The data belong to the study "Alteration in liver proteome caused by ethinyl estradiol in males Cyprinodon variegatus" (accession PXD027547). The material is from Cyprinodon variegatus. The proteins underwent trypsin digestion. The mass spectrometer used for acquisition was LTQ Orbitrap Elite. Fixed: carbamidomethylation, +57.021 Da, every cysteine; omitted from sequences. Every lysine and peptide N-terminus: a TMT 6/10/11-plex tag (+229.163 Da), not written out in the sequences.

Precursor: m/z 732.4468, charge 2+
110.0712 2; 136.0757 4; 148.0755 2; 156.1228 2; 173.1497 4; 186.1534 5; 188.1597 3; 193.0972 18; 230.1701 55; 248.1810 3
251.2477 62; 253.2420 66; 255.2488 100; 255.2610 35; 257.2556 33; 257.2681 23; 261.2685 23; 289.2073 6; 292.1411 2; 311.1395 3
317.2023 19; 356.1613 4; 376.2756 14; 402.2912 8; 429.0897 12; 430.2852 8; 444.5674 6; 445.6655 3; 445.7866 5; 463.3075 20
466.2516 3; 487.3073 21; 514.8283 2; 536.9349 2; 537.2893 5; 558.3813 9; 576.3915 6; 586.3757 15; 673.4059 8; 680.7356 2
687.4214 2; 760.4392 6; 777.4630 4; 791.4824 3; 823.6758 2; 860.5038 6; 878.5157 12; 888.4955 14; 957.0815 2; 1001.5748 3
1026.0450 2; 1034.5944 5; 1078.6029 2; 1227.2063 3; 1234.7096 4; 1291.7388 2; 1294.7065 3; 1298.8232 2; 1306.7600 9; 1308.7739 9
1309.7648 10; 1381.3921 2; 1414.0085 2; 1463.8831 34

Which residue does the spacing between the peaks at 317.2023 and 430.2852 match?
That is a gap of 113.0829, so it matches leucine or isoleucine (L/I) (residue mass 113.0841).

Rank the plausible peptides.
{"SLGVSSQISK": "99%"}

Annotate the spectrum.
y1	376.28
y2	463.31
y3	576.39
y5	791.48
y6	878.52
y8	1034.59
b1	317.20
b2	430.29
b3	487.31
b4	586.38
b5	673.41
b6	760.44
b7	888.50
b8	1001.57
y3-18	558.38
y4-17	687.42
y6-18	860.50
a1	289.21
a2	402.29
parent	1463.88
cleaved tag	230.17

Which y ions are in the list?
y1, y2, y3, y5, y6 and y8.